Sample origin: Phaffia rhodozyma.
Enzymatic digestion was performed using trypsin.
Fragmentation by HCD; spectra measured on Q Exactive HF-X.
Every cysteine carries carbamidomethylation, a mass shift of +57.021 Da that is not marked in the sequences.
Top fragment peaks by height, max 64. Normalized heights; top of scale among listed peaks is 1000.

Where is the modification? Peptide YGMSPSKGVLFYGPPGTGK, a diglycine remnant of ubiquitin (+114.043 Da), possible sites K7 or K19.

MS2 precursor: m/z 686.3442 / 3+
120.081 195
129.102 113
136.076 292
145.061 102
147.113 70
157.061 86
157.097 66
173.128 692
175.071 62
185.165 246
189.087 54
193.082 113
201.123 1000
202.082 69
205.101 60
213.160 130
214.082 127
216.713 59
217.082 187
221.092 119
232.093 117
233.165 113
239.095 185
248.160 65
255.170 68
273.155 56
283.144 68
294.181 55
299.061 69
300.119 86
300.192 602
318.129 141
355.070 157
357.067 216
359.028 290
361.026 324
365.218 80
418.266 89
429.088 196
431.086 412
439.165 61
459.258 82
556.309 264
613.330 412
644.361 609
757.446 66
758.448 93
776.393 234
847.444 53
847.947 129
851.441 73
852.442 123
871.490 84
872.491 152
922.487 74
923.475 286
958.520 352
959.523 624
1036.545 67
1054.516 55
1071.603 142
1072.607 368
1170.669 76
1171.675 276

The modified site is K7, giving YGMSPSK(gg)GVLFYGPPGTGK. Evidence: y6 at 556.309, y7 at 613.330 and y8 at 776.393. Fits K7. Does not fit K19.

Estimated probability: 99%
Fragment ions: [(120.081, "F immonium"), (129.102, "y1-H2O"), (136.076, "Y immonium"), (147.113, "y1"), (221.092, "b2"), (439.165, "b4"), (459.258, "y5"), (556.309, "y6"), (613.330, "y7"), (776.393, "y8"), (1036.545, "y10")]
Likely co-fragmented peptide: TVVISNIPEGLTK, 2+, precursor 685.90. Ions: b2 201.123, y2 248.160, b3 300.192, y4 418.266, y6 644.361, y7 757.446, y8 871.490, y9 958.520, y10 1071.603, y11 1170.669